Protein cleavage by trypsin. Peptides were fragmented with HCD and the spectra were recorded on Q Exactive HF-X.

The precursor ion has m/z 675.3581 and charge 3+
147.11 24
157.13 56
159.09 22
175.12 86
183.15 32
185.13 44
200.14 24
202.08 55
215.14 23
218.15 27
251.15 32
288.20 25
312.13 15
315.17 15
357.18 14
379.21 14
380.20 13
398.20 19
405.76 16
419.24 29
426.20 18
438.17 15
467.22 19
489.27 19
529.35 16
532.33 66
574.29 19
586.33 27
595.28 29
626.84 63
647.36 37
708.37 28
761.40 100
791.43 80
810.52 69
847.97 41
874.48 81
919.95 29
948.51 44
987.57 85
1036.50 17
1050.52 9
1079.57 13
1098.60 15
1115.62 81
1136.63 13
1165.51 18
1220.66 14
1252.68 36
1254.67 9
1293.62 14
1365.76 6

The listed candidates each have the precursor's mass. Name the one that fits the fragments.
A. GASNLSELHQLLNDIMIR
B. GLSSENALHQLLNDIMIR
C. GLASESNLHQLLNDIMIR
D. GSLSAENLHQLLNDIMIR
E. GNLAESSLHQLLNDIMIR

Answer: A
Per candidate, the matched b and y ions number 15 for A, 12 for B, 12 for C, 12 for D and 12 for E.

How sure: 99%
Peak assignments: 175.12: y1, 288.20: y2, 419.24: y3, 532.33: y4, 647.36: y5, 761.40: y6, 874.48: y7, 987.57: y8, 1115.62: y9, 1252.68: y10, 626.84: y10++, 1365.76: y11, 791.43: y13++, 847.97: y14++, 948.51: y16++, 1098.60: y9-NH3, 312.13: b4-H2O, 426.20: b5-NH3, 202.08: int SN, 251.15: int LH, 315.17: int SNL, 379.21: int LHQ